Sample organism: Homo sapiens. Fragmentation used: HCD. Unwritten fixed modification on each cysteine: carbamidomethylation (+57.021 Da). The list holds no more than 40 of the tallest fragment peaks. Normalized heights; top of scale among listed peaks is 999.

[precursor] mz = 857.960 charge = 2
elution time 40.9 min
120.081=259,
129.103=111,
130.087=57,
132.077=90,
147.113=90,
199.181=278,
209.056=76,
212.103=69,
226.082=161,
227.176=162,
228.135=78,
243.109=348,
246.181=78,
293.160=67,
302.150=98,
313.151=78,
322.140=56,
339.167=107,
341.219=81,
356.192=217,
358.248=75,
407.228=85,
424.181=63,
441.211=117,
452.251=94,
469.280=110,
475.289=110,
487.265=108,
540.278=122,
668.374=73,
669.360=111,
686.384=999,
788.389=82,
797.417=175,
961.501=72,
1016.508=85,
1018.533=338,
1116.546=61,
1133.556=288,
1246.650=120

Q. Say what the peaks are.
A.
m/z 147.113: y1
m/z 246.181: y2
m/z 475.289: y4
m/z 686.384: y6
m/z 1018.533: y9
m/z 1133.556: y10
m/z 1246.650: y11
m/z 227.176: b2
m/z 341.219: b3
m/z 469.280: b4
m/z 129.103: y1-18
m/z 130.087: y1-17
m/z 668.374: y6-18
m/z 669.360: y6-17
m/z 797.417: y7-17
m/z 1116.546: y10-17
m/z 452.251: b4-17
m/z 199.181: a2
m/z 212.103: internal PN
m/z 228.135: internal LN
m/z 243.109: internal NQ
m/z 313.151: internal PNT
m/z 356.192: internal LNQ
m/z 441.211: internal QPNT
m/z 540.278: internal PNTQV
m/z 120.081: imm(F)

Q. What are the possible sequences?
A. LLNQLDGFQPNTQVK, almost certain

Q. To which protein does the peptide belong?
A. 26S proteasome regulatory subunit 6A (PSMC3, P17980), residues 313 to 327.

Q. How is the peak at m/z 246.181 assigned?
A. That peak, m/z 246.181, is y2: the last 2 residues (VK), charge 1+.